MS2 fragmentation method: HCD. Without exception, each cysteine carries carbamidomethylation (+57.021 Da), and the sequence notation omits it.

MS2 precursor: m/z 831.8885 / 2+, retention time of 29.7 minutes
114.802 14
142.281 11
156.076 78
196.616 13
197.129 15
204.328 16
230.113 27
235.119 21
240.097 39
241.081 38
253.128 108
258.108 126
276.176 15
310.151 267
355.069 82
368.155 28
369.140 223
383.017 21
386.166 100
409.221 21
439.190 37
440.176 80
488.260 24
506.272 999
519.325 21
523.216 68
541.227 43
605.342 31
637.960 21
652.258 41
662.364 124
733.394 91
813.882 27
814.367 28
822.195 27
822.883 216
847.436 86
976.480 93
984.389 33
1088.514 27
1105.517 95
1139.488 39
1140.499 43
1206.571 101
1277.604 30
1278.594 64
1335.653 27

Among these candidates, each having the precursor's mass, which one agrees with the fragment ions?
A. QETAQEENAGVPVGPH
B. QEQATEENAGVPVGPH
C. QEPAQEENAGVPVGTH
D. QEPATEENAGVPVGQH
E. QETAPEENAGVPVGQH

QEQATEENAGVPVGPH (B). Counting the matched b and y ions gives 12 for A, 15 for B, 2 for C, 2 for D and 2 for E.

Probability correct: 99%
Peak assignments: y1 156.076; y2 253.128; y3 310.151; y4 409.221; y5 506.272; y6 605.342; y7 662.364; y8 733.394; y9 847.436; y10 976.480; y11 1105.517; y12 1206.571; y13 1277.604; b2 258.108; b3 386.166; y2-H2O 235.119; y11-NH3 1088.514; b2-H2O 240.097; b2-NH3 241.081; b3-H2O 368.155; b3-NH3 369.140; b4-H2O 439.190; b4-NH3 440.176; b5-NH3 541.227; b9-NH3 984.389; b11-H2O 1139.488; a2 230.113; precursor-H2O(2+) 822.883; int(VP) 197.129; b11-H2O iso1 1140.499